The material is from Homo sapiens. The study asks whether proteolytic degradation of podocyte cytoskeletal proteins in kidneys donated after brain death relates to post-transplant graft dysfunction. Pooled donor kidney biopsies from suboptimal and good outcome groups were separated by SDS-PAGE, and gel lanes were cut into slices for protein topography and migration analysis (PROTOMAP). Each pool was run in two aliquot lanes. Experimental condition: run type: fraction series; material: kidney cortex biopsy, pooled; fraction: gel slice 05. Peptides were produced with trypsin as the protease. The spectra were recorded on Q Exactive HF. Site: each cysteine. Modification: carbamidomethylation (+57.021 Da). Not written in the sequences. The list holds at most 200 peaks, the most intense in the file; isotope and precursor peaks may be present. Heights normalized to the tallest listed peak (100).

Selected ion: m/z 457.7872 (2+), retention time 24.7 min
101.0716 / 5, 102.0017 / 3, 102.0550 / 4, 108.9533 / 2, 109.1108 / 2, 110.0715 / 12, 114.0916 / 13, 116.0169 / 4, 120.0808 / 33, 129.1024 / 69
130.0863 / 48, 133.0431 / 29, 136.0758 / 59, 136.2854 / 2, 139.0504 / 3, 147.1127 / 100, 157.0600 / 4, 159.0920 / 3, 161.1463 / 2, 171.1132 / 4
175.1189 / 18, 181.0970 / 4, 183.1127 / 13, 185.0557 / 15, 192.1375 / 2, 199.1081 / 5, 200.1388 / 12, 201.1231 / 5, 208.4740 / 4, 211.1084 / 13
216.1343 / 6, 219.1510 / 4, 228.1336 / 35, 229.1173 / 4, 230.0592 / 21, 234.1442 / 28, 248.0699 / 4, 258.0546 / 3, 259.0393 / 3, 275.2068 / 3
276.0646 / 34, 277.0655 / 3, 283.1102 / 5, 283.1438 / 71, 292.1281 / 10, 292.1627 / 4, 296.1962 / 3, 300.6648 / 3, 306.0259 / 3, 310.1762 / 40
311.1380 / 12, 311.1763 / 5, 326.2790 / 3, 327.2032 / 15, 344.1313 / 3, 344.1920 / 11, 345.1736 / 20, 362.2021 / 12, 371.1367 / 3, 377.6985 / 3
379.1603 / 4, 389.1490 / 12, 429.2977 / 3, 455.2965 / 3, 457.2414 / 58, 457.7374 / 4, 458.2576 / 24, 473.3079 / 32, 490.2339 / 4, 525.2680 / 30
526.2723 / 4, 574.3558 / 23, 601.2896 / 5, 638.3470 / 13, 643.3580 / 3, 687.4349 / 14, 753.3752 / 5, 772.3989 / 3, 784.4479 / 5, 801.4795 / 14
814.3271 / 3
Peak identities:
- 147.11: y1 +K
- 275.21: y2 +K
- 473.31: y4 +PT
- 574.36: y5 +T
- 687.43: y6 +I
- 801.48: y7 +N
- 228.13: b2 +LN
- 129.10: y1-H2O
- 130.09: y1-NH3
- 455.30: y4-H2O
- 784.45: y7-NH3
- 211.11: b2-NH3
- 200.14: a2
- 327.20: PTK internal
Plausible peptides:
1. LNITPTKK 99%
Chemical formula: C41H75N11O12; Share of listed intensity explained: 34%; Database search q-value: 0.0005; Protein: Transcription elongation factor SPT6 (SUPT6H, Q7KZ85); Residues: 616-623; Measured neutral mass: 913.560 Da
Likely also present: CDIYQSK [z=2] - y2 234.14, b2 276.06, y3 362.20, b3 389.15, y4 525.27, y5 638.35, y6 753.38